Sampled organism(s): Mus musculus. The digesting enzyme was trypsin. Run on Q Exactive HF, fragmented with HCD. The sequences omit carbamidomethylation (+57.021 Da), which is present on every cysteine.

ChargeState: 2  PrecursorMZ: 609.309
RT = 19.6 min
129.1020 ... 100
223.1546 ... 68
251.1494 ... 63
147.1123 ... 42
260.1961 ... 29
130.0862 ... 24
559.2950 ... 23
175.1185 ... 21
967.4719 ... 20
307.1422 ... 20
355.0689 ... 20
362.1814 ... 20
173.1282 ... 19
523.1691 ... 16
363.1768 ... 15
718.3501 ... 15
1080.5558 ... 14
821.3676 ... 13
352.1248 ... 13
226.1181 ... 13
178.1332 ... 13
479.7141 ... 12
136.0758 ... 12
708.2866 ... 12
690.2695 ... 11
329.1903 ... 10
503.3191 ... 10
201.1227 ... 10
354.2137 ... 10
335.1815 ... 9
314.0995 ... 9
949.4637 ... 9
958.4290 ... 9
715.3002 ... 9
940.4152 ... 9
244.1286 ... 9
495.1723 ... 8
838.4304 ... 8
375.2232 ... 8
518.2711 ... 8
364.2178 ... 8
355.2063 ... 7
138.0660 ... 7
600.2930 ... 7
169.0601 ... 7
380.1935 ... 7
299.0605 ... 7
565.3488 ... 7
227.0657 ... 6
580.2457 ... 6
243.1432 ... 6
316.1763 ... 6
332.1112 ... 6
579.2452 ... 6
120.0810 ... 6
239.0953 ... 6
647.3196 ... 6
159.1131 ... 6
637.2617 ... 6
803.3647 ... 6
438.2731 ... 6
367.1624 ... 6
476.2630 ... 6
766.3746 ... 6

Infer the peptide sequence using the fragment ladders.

Precursor (2+) at m/z 609.309: neutral mass 1216.603 Da.

The y series is read from the C-terminus and starts from water plus a proton (19.018):
y1 147.1123: +128.0945 = K
y2 260.1961: +113.0838 = L/I
y3 375.2232: +115.0271 = D
y4 503.3191: +128.0959 = K
y? 838.4304: +335.1113 = an unresolved gap
y? 967.4719: +129.0415 = E
y? 1080.5558: +113.0839 = L/I
What is left from the last y ion to MH+: 137.05 = H

Start at 1.007 (a proton) and follow the b series from the N-terminus:
b2 251.1494: +250.1421 = a gap (could be H + L/I, in either order)
b3 380.1935: +129.0441 = E
b? 715.3002: +335.1067 = an unresolved gap
b? 958.4290: +243.1288 = a gap (could be D + K, or R + S, in either order)
From the end of the b ladder to the whole peptide (MH+, less water): 241.17 = a gap (could be K + L/I, in either order)

These steps get as far as HLE[gap 335.1067]KDLK, leaving the gaps open. Any L could be I.

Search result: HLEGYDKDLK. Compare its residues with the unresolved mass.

- GYD: calculated 335.112, observed 335.1067
Calculated mass 1216.609 Da; observed 1216.603 Da.

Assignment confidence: high
Ion assignments:
129.1020 y1-H2O+
130.0862 y1-NH3+
136.0758 imm Y
147.1123 y1+
223.1546 a2+
244.1286 int(DK)
251.1494 b2+
260.1961 y2+
362.1814 b3-H2O+
375.2232 y3+
380.1935 b3+
479.7141 b8++
503.3191 y4+
715.3002 b6+
838.4304 y7+
940.4152 b8-H2O+
949.4637 y8-H2O+
958.4290 b8+
967.4719 y8+
1080.5558 y9+